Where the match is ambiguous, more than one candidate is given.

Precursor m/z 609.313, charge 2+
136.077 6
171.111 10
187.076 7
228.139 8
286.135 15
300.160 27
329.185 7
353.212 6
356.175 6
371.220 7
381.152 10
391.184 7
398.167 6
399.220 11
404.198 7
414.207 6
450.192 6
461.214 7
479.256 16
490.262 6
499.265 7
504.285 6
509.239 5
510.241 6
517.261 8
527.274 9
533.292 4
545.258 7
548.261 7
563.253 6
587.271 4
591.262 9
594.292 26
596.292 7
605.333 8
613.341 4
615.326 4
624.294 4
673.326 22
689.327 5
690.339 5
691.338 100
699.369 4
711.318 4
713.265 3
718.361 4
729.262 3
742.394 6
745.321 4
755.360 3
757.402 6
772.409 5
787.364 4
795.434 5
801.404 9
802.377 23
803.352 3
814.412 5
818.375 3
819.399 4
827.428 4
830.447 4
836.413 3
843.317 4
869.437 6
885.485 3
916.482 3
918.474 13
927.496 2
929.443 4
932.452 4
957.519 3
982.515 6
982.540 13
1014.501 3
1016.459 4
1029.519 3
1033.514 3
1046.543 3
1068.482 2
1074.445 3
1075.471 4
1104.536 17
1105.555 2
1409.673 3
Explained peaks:
479.256 → y4+
594.292 → y5+
691.338 → y6+
819.399 → y7+
918.474 → y8+
1104.536 → y10+
171.111 → b2+
300.160 → b3+
399.220 → b4+
527.274 → b5+
673.326 → y6-H2O+
801.404 → y7-H2O+
802.377 → y7-NH3+
1029.519 → y9-H2O+
398.167 → int. QPDG
Possible peptides:
* IGEVQPDGQFK, probability 99%
Mods: none
Formula: C54H84N14O18
Intensity explained: 44%
Backbone bonds with an ion: 7 of 10
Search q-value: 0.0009
Stretches of unproven order: G8-K11

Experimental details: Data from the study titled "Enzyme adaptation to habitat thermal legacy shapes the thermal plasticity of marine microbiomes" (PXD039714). Sediment microbial proteins extracted, stacking SDS-PAGE gel, in-gel trypsin digestion, C18 StageTip desalting, nanoLC C18 (75 µm x 15 cm) on TripleTOF 5600, searched against site metagenomes. Conditions of this sample: organism: marine sediment microbial community; material: marine sediment proteome. Digested with trypsin. Instrument = TripleTOF 5600.